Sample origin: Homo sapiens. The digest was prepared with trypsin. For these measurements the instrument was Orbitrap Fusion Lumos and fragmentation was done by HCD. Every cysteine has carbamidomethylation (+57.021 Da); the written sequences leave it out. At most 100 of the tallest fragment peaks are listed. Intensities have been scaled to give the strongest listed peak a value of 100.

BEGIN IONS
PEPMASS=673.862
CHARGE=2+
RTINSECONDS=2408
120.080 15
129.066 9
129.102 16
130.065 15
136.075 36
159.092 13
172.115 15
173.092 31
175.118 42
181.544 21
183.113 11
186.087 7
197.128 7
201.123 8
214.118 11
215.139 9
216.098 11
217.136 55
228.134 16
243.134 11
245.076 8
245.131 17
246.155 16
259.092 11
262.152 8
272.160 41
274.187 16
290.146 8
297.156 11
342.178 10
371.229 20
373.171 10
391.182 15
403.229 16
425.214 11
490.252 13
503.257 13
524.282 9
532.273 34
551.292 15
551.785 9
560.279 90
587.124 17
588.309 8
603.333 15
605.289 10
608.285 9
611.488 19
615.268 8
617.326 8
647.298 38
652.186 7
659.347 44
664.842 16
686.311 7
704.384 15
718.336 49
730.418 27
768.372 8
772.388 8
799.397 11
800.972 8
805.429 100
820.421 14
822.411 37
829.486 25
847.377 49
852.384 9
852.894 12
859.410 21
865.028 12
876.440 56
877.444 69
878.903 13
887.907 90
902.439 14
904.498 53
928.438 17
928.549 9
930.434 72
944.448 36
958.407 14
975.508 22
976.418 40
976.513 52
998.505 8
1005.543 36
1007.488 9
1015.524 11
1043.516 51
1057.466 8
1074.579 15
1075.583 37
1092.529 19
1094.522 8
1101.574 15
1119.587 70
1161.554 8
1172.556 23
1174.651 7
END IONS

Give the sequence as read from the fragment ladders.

The precursor's neutral mass is 1345.709 Da, given m/z 673.862 and charge 2+.

y series (read from the C-terminus; start 19.018, water plus a proton):
y? 391.182: +372.164 = maybe W + W
y? 490.252: +99.070 = V
y? 603.333: +113.081 = L/I
y? 704.384: +101.051 = T
y? 805.429: +101.045 = T
y? 904.498: +99.069 = V
y? 1005.543: +101.045 = T
y? 1119.587: +114.044 = N
Spacing between the final y ion and MH+: 227.13 = a mass that would fit A + R, or L/I + N, or Q + V

The b ions, taken from the N-terminus, build up from a proton (1.007):
b? 129.066: +128.059 = a mass that would fit Q, or A + G
b? 228.134: +99.068 = V
b? 342.178: +114.044 = N

The steps fix [128.059 Da]VNTVTTLV[372.164 Da], where a mass stands for residues that they leave open. L = Leu or Ile.

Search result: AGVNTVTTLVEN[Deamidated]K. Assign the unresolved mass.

- AG: calculated 128.059, observed 128.059
- EN[Deamidated]K: calculated 372.164, observed 372.164
The peptide's calculated mass is 1345.709 Da.

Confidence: confident
Identified fragments:
391.182	y3
490.252	y4
603.333	y5
704.384	y6
805.429	y7
904.498	y8
1005.543	y9
1119.587	y10
129.066	b2
228.134	b3
342.178	b4
129.102	y1-H2O
373.171	y3-H2O
1101.574	y10-H2O
551.292	y10-H2O++
551.785	y10-NH3++
425.214	b5-H2O
524.282	b6-H2O